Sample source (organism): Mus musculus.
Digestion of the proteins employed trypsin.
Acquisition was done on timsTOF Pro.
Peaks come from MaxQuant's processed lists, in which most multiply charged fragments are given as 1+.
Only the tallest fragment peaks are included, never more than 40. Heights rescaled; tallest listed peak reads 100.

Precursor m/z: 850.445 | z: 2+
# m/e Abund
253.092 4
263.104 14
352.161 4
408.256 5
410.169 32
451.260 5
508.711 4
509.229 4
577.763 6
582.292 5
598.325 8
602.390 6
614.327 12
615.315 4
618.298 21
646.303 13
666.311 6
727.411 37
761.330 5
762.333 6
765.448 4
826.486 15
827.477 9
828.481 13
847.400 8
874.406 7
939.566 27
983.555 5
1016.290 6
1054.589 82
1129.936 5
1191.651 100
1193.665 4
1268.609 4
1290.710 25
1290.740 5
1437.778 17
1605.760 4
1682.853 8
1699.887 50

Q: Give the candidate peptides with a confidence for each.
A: FDFVHDLVLYLYR (0.99)

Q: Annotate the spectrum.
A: 451.260: y3; 614.327: y4; 727.411: y5; 826.486: y6; 939.566: y7; 1054.589: y8; 1191.651: y9; 1290.710: y10; 1437.778: y11; 263.104: b2; 410.169: b3; 646.303: b5; 761.330: b6; 874.406: b7; 618.298: a5; 1699.887: p; 253.092: HD internal; 352.161: VHD internal

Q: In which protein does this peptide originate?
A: Clathrin heavy chain 1 (Cltc, Q68FD5), residues 781 to 793; the same sequence is also encoded elsewhere (other genes: 1).